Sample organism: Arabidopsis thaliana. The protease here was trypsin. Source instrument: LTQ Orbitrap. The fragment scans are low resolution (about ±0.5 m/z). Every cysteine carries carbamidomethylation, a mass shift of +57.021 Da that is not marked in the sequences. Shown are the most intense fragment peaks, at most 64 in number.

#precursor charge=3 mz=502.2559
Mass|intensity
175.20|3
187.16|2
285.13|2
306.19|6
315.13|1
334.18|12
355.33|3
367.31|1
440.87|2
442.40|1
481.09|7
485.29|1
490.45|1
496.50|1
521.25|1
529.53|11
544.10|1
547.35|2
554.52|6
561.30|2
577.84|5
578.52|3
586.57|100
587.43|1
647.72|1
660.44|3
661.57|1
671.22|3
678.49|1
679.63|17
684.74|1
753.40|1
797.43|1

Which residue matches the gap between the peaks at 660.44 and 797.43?
The gap comes to 136.99. The residue that fits is histidine (H), residue mass 137.06.

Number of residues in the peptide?
11 amino acid residues.

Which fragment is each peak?
mz,ion
586.57,y9++
679.63,y10++
334.18,b2
529.53,y8++
306.19,a2
660.44,y5
175.20,y1
547.35,y4
797.43,y6
661.57,y5 isotope

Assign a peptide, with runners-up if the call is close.
FWNLFHLQPM[+15.9949]R (probable)

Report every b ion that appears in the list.
b2.